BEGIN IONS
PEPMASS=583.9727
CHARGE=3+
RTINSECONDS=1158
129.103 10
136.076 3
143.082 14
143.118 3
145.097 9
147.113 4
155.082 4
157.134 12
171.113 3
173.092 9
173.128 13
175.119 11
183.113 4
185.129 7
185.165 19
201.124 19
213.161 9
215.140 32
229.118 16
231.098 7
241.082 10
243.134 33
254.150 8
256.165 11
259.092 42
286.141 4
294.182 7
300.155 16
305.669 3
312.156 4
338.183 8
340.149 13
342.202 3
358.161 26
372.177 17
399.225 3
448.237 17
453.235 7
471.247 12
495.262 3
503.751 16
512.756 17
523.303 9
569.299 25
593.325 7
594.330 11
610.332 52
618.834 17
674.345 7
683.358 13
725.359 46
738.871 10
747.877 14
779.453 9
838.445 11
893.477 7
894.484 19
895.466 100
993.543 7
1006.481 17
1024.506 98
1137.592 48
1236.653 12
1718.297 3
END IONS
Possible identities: {"AAIEEVIEGLDSGKYR": "99%"}
Elemental formula: C76H124N20O27
Share of listed intensity explained: 84%
Bonds covered: 13 of 15
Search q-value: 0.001
Residues whose order the peaks leave open: G13-K14
Peaks accounted for:
| m/z | ion |
|---|---|
| 175.119 | y1 |
| 338.183 | y2 |
| 523.303 | y4 |
| 610.332 | y5 |
| 305.669 | y5^2 |
| 725.359 | y6 |
| 838.445 | y7 |
| 895.466 | y8 |
| 448.237 | y8^2 |
| 1024.506 | y9 |
| 512.756 | y9^2 |
| 1137.592 | y10 |
| 569.299 | y10^2 |
| 1236.653 | y11 |
| 618.834 | y11^2 |
| 683.358 | y12^2 |
| 747.877 | y13^2 |
| 143.082 | b2 |
| 256.165 | b3 |
| 503.751 | y9-H2O^2 |
| 674.345 | y12-H2O^2 |
| 738.871 | y13-H2O^2 |
| 143.118 | internal-GL-CO |
| 157.134 | internal-AI-CO |
| 171.113 | internal-GL |
| 185.129 | internal-AI |
| 185.165 | internal-VI-CO |
| 201.124 | internal-EV-CO |
| 213.161 | internal-VI |
| 215.140 | internal-IE-CO |
| 229.118 | internal-EV |
| 231.098 | internal-EE-CO |
| 241.082 | internal-EE-H2O |
| 243.134 | internal-IE |
| 259.092 | internal-EE |
| 286.141 | internal-GLD |
| 300.155 | internal-IEG |
| 340.149 | internal-EEV-H2O |
| 342.202 | internal-EVI |
| 358.161 | internal-EEV |
| 372.177 | internal-IEE |
| 399.225 | internal-VIEG |
| 471.247 | internal-IEEV |
| 136.076 | immonium Y |

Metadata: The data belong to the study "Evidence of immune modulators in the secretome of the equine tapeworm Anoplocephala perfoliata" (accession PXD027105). Experimental condition: organism: Anoplocephala perfoliata; material: excretory-secretory products (culture supernatant of adult worms); medium: supplemented DMEM; time: 5 h in vitro maintenance. Enzyme: trypsin. Measurements were performed with Q Exactive HF as the instrument.